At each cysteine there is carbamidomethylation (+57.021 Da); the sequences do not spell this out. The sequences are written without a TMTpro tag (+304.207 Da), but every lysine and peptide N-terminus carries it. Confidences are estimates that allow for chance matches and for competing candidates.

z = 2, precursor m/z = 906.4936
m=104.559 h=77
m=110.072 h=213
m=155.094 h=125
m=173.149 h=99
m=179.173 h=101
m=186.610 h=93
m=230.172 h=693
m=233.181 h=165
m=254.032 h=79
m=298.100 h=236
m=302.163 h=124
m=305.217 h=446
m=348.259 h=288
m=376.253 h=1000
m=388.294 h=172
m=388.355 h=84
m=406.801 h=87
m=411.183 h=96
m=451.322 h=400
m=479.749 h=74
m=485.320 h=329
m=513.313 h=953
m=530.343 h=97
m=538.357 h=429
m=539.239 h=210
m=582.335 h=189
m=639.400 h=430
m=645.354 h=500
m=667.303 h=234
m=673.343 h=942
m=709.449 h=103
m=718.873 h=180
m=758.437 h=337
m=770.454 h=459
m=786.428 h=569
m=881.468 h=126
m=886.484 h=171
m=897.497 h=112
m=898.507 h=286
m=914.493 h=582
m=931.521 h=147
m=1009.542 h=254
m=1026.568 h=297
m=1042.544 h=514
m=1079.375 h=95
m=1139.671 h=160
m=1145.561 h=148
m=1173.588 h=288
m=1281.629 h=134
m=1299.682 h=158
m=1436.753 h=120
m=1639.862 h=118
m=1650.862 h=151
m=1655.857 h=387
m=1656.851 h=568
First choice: AHCIQQMTSK
Assignment confidence: near certain, 99%
Next best: -
Chemical formula: C64[13C]14H132N18[15N]4O22S2
Monoisotopic mass: 1810.9679 Da
Error: +2.6 ppm
Measured neutral mass: 1810.973 Da
Order taken from the database: none
Fragment ions: 451.322 is y1+; 538.357 is y2+; 639.400 is y3+; 770.454 is y4+; 898.507 is y5+; 1026.568 is y6+; 1299.682 is y8+; 1436.753 is y9+; 718.873 is y9++; 376.253 is b1+; 513.313 is b2+; 673.343 is b3+; 786.428 is b4+; 914.493 is b5+; 1042.544 is b6+; 1173.588 is b7+; 881.468 is y5-NH3+; 1009.542 is y6-NH3+; 348.259 is a1+; 485.320 is a2+; 645.354 is a3+; 758.437 is a4+; 897.497 is p-H2O++; 298.100 is internal HC; 411.183 is internal HCI; 539.239 is internal HCIQ; 110.072 is H immonium; 305.217 is tag ion

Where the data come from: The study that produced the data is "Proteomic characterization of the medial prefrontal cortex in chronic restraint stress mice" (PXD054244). The analysed material came from Mus musculus. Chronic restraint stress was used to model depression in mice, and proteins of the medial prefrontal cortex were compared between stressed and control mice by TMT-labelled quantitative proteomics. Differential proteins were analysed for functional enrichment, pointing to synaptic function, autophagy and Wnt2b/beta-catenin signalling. Recorded for this sample: material: medial prefrontal cortex. The proteins had been digested by trypsin. Instrument of acquisition: Orbitrap Fusion Lumos.